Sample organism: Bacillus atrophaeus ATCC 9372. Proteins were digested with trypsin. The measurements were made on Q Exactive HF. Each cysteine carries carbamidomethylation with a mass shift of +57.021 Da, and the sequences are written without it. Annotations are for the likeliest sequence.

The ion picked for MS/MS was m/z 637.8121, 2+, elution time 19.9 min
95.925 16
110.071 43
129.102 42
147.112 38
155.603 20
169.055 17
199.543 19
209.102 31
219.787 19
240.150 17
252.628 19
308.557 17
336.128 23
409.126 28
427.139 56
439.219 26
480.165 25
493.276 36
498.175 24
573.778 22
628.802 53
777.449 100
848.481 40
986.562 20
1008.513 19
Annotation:
- 147.112: y1
- 439.219: y3
- 777.449: y6
- 848.481: y7
- 493.276: y8++
- 427.139: b3
- 498.175: b4
- 129.102: y1-H2O
- 409.126: b3-H2O
- 480.165: b4-H2O
- 628.802: parent-H2O++
- 209.102: HA internal
- 110.071: Imm-H
Putative peptide: ECHAPIKYEK 0.99
Modifications: only the fixed ones
Monoisotopic mass: 1273.6125 Da
Mass error: -2.2 ppm
Bond coverage: 5 of 9
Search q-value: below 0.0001
From protein: Non-homologous end joining protein Ku (ku, A0ABN3Z7J4)
Location: 37-46
Neutral mass: 1273.610 Da